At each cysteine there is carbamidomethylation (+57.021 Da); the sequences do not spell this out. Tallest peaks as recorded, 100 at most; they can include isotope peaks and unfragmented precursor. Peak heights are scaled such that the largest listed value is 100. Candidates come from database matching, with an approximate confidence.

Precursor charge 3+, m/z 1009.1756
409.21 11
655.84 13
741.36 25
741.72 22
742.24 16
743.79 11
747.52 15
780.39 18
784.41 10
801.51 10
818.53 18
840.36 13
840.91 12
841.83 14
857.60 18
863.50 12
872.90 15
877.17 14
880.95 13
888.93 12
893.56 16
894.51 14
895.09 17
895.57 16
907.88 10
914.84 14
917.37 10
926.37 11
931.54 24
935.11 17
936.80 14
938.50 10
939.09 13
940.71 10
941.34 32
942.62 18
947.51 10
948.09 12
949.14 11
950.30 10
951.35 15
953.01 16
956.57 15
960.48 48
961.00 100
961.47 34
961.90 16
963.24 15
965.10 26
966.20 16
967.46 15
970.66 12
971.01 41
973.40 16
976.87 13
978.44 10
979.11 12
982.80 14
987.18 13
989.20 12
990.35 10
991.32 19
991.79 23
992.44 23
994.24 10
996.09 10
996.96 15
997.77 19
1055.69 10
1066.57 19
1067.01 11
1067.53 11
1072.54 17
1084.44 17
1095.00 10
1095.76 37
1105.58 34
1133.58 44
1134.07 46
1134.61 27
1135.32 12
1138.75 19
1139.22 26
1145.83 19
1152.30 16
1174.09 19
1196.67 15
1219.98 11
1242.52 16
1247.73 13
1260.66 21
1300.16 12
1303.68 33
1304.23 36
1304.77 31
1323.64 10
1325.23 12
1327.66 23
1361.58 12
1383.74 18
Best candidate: YAAISQDSGLVPIVEPEIMLDGEHGIDR at M+1 - doubtful, 25%; YAAISQ[Deamidated]DSGLVPIVEPEIMLDGEHGIDR - doubtful, 15%; other - tentative, 60%
Peak identities, taking the likeliest candidate: 960.48 (y17^2) | 1066.57 (y19^2) | 1095.00 (y20^2) | 1138.75 (y21^2) | 1303.68 (y24^2) | 1105.58 (b11)

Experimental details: Species: Arabidopsis thaliana. Sample details: strain: Col-0; material: seedlings; time: 12 days growth; extract: Strep-Tactin affinity purification of TST-AGO1 complexes. For digestion, trypsin was used. How were the spectra acquired? On Orbitrap Fusion, using CID. Fragment masses are of low resolution, good to about 0.5 m/z.